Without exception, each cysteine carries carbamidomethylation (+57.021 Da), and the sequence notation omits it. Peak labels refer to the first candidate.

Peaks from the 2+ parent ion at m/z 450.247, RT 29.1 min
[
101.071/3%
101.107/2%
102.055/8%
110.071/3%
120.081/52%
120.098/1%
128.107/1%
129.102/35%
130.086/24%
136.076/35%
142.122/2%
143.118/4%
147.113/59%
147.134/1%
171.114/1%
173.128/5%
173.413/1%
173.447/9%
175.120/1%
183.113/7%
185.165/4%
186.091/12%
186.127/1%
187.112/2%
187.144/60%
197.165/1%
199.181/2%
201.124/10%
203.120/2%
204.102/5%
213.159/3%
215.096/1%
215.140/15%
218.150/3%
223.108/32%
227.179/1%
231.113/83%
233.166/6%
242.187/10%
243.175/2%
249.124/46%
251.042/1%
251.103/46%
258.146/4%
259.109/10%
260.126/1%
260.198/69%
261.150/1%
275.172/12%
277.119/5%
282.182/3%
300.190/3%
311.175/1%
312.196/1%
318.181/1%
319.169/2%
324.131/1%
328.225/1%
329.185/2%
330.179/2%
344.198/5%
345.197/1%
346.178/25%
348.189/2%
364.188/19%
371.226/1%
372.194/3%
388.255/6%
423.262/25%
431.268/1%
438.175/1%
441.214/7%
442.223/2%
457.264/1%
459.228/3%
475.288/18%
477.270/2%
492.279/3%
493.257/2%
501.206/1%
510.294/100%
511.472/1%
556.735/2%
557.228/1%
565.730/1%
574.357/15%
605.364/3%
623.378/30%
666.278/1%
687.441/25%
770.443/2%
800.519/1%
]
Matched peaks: 101.107 (K immonium), 102.055 (a1), 120.081 (F immonium), 129.102 (y1-H2O), 130.086 (y1-NH3), 136.076 (Y immonium), 147.113 (y1), 173.128 (int IS-CO), 183.113 (int IS-H2O), 201.124 (int IS), 223.108 (int SY-CO), 242.187 (y2-H2O), 249.124 (a2), 251.103 (int SY), 259.109 (b2-H2O), 260.198 (y2), 277.119 (b2), 312.196 (y5^2), 346.178 (int ISY-H2O), 364.188 (int ISY), 372.194 (b3-H2O), 423.262 (y3), 459.228 (b4-H2O), 477.270 (int ISYL), 492.279 (y4-H2O), 510.294 (y4), 605.364 (y5-H2O), 623.378 (y5), 770.443 (y6)
Best match: EFISYLK (very strong, 99%)
PTMs: none; Elemental formula: C44H66N8O12; Intensity explained: 65%; Bond coverage: 6 of 6; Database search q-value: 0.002; Neutral mass: 898.479 Da; Order not fixed by the main ion series: none

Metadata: Taxon: Fusobacterium nucleatum subsp. nucleatum ATCC 23726. Conditions of this sample: strain: ATCC 23726. enzyme=trypsin. Acquired on Orbitrap Fusion with HCD.